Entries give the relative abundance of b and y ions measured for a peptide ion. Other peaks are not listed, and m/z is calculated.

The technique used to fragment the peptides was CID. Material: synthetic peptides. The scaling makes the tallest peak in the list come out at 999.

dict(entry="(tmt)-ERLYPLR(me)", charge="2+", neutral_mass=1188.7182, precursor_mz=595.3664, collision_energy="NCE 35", peak_list=[(189.135, 390, "y1"), (302.219, 999, "y2"), (359.213, 160, "b1"), (396.234, 30, "b4 2+"), (399.271, 100, "y3"), (416.264, 340, "y6 2+"), (444.761, 70, "b5 2+"), (501.303, 180, "b6 2+"), (515.314, 130, "b2"), (562.335, 609, "y4"), (628.398, 30, "b3"), (675.419, 160, "y5"), (791.461, 100, "b4"), (831.520, 70, "y6"), (888.514, 829, "b5"), (1001.598, 909, "b6")])

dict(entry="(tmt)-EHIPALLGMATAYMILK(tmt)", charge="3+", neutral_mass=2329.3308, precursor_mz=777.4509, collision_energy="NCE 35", peak_list=[(376.276, 290, "y1"), (445.768, 10, "b6 2+"), (489.360, 250, "y2"), (502.311, 20, "b7 2+"), (530.821, 40, "b8 2+"), (596.341, 40, "b9 2+"), (602.444, 130, "y3"), (609.356, 20, "b3"), (631.860, 80, "b10 2+"), (682.384, 50, "b11 2+"), (717.902, 60, "b12 2+"), (733.484, 110, "y4"), (799.434, 180, "b13 2+"), (864.954, 180, "b14 2+"), (896.548, 140, "y5"), (921.496, 320, "b15 2+"), (967.585, 20, "y6"), (978.038, 999, "b16 2+"), (986.570, 50, "y16 2+"), (1068.632, 20, "y7")])

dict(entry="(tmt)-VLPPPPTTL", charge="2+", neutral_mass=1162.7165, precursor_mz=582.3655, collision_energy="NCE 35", peak_list=[(233.150, 147, "y2"), (329.239, 59, "b1"), (431.250, 59, "y4"), (442.323, 999, "b2"), (528.303, 118, "y5"), (539.375, 264, "b3"), (625.356, 59, "y6"), (636.428, 118, "b4"), (722.408, 970, "y7"), (733.481, 59, "b5"), (835.492, 59, "y8"), (931.581, 411, "b7")])

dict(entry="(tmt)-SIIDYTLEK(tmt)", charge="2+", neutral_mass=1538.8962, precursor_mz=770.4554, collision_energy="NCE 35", peak_list=[(317.202, 140, "b1"), (376.276, 210, "y1"), (430.286, 200, "b2"), (505.318, 140, "y2"), (543.370, 170, "b3"), (618.402, 140, "y3"), (658.397, 999, "b4"), (719.450, 190, "y4"), (821.461, 110, "b5"), (882.513, 819, "y5"), (922.508, 100, "b6"), (997.540, 250, "y6"), (1035.592, 80, "b7"), (1110.624, 220, "y7"), (1164.635, 170, "b8"), (1223.708, 80, "y8")])